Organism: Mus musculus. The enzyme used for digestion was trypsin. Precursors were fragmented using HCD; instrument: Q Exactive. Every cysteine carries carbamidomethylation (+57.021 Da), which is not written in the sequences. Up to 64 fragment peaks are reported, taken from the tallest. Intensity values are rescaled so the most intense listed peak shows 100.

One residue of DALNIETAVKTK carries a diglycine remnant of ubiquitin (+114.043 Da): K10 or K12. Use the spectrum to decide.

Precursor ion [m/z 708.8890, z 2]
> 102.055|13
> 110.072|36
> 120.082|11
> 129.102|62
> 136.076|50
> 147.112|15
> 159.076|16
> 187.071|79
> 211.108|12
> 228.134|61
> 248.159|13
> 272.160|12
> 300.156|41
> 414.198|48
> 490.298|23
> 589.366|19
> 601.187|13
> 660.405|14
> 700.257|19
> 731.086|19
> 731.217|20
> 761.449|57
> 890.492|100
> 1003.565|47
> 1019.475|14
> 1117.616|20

The position is K10, as in DALNIETAVK[GG]TK. The evidence from y(1) at 147.112 and y(2) at 248.159 fits K10 and not K12.

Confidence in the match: 0.99
Assignments:
* 147.112 = y(1)
* 248.159 = y(2)
* 490.298 = y(3)
* 589.366 = y(4)
* 660.405 = y(5)
* 761.449 = y(6)
* 890.492 = y(7)
* 1003.565 = y(8)
* 1117.616 = y(9)
* 187.071 = b(2)
* 300.156 = b(3)
* 414.198 = b(4)
* 129.102 = y(1)-H2O
* 159.076 = a(2)
* 272.160 = a(3)
* 228.134 = int. LN
* 102.055 = imm E